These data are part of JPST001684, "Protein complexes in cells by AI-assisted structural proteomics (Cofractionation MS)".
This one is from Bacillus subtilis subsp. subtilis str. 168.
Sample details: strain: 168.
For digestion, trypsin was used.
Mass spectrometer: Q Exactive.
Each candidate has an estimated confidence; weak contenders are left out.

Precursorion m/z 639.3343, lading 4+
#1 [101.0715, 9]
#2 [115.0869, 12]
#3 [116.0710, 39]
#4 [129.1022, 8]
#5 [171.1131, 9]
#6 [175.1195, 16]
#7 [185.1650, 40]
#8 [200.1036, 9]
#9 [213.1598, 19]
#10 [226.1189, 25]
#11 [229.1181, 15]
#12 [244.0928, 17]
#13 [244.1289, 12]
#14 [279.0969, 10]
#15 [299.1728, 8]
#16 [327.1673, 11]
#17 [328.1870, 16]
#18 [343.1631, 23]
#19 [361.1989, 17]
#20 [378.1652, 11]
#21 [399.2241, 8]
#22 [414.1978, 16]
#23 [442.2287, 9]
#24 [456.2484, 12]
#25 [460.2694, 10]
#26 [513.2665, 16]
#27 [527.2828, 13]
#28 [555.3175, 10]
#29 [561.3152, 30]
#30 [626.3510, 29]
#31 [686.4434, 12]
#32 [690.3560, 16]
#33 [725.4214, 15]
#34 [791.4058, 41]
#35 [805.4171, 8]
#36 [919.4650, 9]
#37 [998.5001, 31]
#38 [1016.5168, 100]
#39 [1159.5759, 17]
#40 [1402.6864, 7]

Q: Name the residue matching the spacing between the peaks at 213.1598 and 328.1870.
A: The step is 115.0272; aspartate (D) has residue mass 115.0269 and matches it.

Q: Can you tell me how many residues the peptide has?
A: 24 residues in total.

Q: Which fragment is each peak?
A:
mz,ion
175.1195,y1
361.1989,y2
460.2694,y3
561.3152,y4
690.3560,y5
791.4058,y6
919.4650,y7
1016.5168,y8
1159.5759,y9
1402.6864,y12
213.1598,b2
328.1870,b3
456.2484,b5
555.3175,b6
626.3510,b7
725.4214,b8
998.5001,y8-H2O
185.1650,a2
171.1131,int(AV)
200.1036,int(AQ)
226.1189,int(PQ)
229.1181,int(LD)
244.0928,int(DGA)
244.1289,int(SGV)
299.1728,int(GAVA)
327.1673,int(PQT)
343.1631,int(DGAV)
399.2241,int(AVLD)
101.0715,immonium Q

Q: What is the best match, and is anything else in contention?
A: VLDGAVAVLDAQSGVE[+14.0157]PQTETVWR
Confidence: 90%
Not ruled out: none found

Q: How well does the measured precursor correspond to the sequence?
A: The mass error is +0.2 ppm, as the calculated m/z is 639.3341.

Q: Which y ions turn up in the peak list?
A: y1, y2, y3, y4, y5, y6, y7, y8, y9 and y12.